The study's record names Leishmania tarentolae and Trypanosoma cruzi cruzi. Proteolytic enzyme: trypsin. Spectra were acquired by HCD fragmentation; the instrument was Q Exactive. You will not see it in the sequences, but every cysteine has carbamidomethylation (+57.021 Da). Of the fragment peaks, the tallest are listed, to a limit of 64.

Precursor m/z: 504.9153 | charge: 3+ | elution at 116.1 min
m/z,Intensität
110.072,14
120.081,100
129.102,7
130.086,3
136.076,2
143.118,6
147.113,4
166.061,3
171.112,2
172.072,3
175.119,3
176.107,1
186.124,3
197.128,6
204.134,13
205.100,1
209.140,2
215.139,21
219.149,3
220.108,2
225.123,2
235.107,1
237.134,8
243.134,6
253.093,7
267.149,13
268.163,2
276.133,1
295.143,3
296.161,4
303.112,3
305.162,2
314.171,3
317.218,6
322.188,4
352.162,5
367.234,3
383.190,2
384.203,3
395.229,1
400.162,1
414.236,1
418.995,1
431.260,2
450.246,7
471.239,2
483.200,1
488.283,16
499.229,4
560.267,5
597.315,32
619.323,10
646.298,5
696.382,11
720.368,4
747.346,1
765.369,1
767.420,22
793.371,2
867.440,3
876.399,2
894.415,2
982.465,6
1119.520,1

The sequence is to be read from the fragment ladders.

The 3+ precursor at m/z 504.9153 corresponds to a neutral mass of 1511.724 Da.

Stepping through the y ions from the C-terminus, beginning from water plus a proton (19.018):
y1 147.113: +128.095 = K
y2 204.134: +57.021 = G
y3 317.218: +113.084 = L/I
y4 431.260: +114.042 = N
y5 488.283: +57.023 = G
y6 619.323: +131.040 = M
y7 720.368: +101.045 = T
y8 867.440: +147.072 = F
y9 982.465: +115.025 = D
y10 1119.520: +137.055 = H
MH+ minus the last y ion: 393.21 = an unassigned stretch

b ladder, starting at 1.007 for a proton, read from the N-terminus:
b2 295.143: +294.136 = tentatively F + F
b 646.298: +351.155 = an unassigned stretch
b 793.371: +147.073 = F
b 894.415: +101.044 = T

The complement of y 1119.520 lies 99.08 from b 295.143: V

What the steps support is [294.136 Da]VHDFTMGNLGK; they leave the rest open. Mass does not tell L from I, so L stands for either.

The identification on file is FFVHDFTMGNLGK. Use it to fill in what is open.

294.136 Da is FF, whose residues add up to 294.137.
Peptide mass: 1511.723 Da (calculated).

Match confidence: 99%
Peak assignments: 147.113 is y(1), 204.134 is y(2), 317.218 is y(3), 431.260 is y(4), 488.283 is y(5), 619.323 is y(6), 720.368 is y(7), 867.440 is y(8), 982.465 is y(9), 1119.520 is y(10), 560.267 is y(10)^2+, 295.143 is b(2), 646.298 is b(5), 793.371 is b(6), 894.415 is b(7), 129.102 is y(1)-H2O, 130.086 is y(1)-NH3, 186.124 is y(2)-H2O, 414.236 is y(4)-NH3, 876.399 is b(7)-H2O, 267.149 is a(2), 765.369 is a(6), 143.118 is LG-CO internal, 171.112 is LG internal, 172.072 is GN internal, 209.140 is VH-CO internal, 237.134 is VH internal, 253.093 is HD internal, 303.112 is MGN internal, 352.162 is VHD internal, 384.203 is FVH internal, 400.162 is HDF internal, 499.229 is FVHD internal, 110.072 is imm(H), 120.081 is imm(F)
Probable second peptide in the scan: ELAVFQFR (2+, m/z 505.28): 175.119 is y(1), 243.134 is b(2), 314.171 is b(3), 322.188 is y(2), 450.246 is y(3), 597.315 is y(4), 696.382 is y(5), 767.420 is y(6)